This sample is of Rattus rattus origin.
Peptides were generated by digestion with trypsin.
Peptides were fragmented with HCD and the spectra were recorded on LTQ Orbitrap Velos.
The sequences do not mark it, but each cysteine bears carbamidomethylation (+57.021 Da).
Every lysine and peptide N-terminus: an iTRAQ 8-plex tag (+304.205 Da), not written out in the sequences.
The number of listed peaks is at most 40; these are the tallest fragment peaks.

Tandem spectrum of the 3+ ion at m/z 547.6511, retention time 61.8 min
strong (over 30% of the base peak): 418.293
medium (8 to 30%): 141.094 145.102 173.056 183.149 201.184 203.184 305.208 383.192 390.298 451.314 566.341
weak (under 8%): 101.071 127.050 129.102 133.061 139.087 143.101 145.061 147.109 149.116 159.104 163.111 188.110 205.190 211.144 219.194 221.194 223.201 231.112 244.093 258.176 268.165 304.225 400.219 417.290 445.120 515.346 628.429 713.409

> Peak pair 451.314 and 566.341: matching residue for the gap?
The gap is 115.027, which matches aspartate (D), residue mass 115.027.

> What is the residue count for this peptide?
Number of residues: 9.

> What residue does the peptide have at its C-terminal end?
Lysine, symbol K.

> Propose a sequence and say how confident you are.
LPIGDQFDK, probability 99%

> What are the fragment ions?
* 101.071 = Imm-Q
* 145.061 = int. GD-CO
* 173.056 = int. GD
* 183.149 = int. PI-CO
* 211.144 = int. PI
* 244.093 = int. DQ
* 268.165 = int. PIG
* 305.208 = whole tag
* 383.192 = int. PIGD
* 390.298 = a1
* 418.293 = b1
* 451.314 = y1
* 515.346 = b2
* 566.341 = y2
* 628.429 = b3
* 713.409 = y3

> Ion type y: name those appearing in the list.
y1, y2 and y3.